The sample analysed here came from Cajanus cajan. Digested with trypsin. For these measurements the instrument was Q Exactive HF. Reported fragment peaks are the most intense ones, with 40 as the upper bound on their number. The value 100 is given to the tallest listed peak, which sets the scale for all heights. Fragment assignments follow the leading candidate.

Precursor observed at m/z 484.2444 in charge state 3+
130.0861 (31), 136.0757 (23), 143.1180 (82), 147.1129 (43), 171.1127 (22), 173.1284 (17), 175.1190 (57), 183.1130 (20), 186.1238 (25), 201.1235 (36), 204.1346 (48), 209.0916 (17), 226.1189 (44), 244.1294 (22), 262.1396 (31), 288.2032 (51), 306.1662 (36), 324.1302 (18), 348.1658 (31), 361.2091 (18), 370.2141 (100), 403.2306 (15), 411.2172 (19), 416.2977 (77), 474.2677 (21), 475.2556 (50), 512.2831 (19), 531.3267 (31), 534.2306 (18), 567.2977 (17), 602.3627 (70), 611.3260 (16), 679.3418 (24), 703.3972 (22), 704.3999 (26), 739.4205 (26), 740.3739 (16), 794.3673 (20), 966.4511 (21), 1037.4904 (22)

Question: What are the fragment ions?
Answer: 130.0861 [y1-NH3]; 143.1180 [a2]; 147.1129 [y1]; 171.1127 [b2]; 244.1294 [y2-H2O]; 262.1396 [y2]; 361.2091 [y3]; 475.2556 [y4]; 679.3418 [y6]; 794.3673 [y7]; 966.4511 [y9]; 1037.4904 [y10]

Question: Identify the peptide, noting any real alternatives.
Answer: AVDKATADGFNVDK
P(correct): 0.99

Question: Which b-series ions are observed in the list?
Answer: b2.

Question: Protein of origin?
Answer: glycerol kinase (KK1_034711, A0A151RMQ5), residues 66 to 79.

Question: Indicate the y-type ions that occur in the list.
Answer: y1, y2, y3, y4, y6, y7, y9 and y10.